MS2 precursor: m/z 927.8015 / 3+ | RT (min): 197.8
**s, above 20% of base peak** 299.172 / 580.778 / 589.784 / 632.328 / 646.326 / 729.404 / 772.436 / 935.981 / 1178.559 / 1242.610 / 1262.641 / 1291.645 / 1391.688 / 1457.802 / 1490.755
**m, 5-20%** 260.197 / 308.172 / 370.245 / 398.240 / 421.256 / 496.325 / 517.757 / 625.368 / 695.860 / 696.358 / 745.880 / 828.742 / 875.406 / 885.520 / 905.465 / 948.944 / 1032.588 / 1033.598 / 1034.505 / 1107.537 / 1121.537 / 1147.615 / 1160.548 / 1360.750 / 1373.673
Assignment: AVHLFHEAESGIVEDDFLFEHVLK (high)
Modifications: none
Matched intensity: 60%
Organism: Drosophila melanogaster
Residues the ladder does not order: A1-H3, H6-A8, H21-V22, L23-K24
Peak annotations: 260.20 is y2, 496.33 is y4, 625.37 is y5, 772.44 is y6, 885.52 is y7, 1032.59 is y8, 1147.62 is y9, 1262.64 is y10, 1391.69 is y11, 1490.76 is y12, 745.88 is y12²⁺, 1107.54 is y19²⁺, 308.17 is b3, 421.26 is b4, 905.47 is b8, 1034.51 is b9, 517.76 is b9²⁺, 1121.54 is b10, 1178.56 is b11, 589.78 is b11²⁺, 1291.65 is b12, 646.33 is b12²⁺, 695.86 is b13²⁺, 875.41 is b16²⁺, 948.94 is b17²⁺, 1373.67 is y11-H2O, 1160.55 is b11-H2O, 580.78 is b11-H2O²⁺, 696.36 is b13²⁺ M+1

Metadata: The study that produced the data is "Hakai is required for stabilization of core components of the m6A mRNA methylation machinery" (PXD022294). The sample under study is from Drosophila melanogaster. Protease used: trypsin. Spectra were acquired by HCD fragmentation; the instrument was Q Exactive Plus.